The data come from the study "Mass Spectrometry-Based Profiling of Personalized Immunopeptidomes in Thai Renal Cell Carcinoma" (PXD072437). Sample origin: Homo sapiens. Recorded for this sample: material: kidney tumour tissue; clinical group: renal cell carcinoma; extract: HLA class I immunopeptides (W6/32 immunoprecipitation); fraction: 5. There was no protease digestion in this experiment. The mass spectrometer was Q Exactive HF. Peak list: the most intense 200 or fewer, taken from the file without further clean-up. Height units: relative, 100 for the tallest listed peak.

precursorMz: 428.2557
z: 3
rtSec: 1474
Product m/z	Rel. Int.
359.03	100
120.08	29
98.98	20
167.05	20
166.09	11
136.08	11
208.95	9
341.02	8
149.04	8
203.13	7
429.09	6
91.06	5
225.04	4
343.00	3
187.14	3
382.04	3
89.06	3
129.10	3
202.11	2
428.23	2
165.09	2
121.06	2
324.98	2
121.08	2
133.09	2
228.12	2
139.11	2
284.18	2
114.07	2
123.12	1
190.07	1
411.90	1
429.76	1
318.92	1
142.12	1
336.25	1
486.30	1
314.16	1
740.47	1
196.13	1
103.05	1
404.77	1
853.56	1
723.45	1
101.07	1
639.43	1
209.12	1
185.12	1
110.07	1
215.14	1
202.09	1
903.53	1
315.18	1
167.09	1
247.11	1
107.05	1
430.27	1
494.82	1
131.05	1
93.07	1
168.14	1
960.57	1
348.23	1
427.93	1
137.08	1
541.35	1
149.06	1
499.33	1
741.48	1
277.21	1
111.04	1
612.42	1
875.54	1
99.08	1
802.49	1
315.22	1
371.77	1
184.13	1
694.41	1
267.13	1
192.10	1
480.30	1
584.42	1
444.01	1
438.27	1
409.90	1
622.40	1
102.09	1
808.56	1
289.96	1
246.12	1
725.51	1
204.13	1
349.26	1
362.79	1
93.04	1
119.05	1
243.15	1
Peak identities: y1 = 166.09 | y2 = 267.13 | b2 = 215.14 | b4 = 499.33 | b5 = 612.42 | b6 = 725.51 | b7 = 853.56 | a2 = 187.14 | a5 = 584.42 | immonium Q = 101.07 | immonium F = 120.08 | immonium Y = 136.08 | immonium F iso1 = 121.08 | immonium Y iso1 = 137.08 | y1 iso1 = 167.09
Peptide matches:
#1 ITKRLLQYTF - 60%